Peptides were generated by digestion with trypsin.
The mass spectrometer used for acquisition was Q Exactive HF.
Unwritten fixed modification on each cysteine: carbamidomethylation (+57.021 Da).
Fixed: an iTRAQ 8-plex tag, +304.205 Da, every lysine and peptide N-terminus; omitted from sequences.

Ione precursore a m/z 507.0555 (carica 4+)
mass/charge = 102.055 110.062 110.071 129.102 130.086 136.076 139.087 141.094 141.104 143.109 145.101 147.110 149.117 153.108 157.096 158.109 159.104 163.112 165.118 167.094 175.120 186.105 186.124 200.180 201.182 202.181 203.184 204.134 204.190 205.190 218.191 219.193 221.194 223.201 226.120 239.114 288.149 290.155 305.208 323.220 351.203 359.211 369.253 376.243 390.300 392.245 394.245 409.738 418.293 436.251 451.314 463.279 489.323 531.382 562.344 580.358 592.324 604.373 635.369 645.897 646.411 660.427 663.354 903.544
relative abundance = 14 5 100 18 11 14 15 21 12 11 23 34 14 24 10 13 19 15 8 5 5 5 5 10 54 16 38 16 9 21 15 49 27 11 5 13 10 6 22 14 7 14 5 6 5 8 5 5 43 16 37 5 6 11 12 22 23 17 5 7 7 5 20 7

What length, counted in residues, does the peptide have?
Residues: 9.

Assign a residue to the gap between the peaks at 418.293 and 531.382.
The gap equals 113.089 and corresponds to leucine or isoleucine (L/I), which has a residue mass of 113.084.

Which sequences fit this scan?
LLEKDTHEK (confidence 99%)

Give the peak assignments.
102.055: imm E
110.071: imm H
359.211: y3^2+
390.300: a1
409.738: y4^2+
418.293: b1
451.314: y1
531.382: b2
562.344: y2-18
580.358: y2
604.373: b5^2+
645.897: b6-18^2+
660.427: b3

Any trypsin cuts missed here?
1: after K4.

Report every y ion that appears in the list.
y1, y2, y3 and y4.

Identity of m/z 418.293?
m/z 418.293 is b1: the first residue (L), charge 1+.

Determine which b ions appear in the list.
b1, b2, b3 and b5.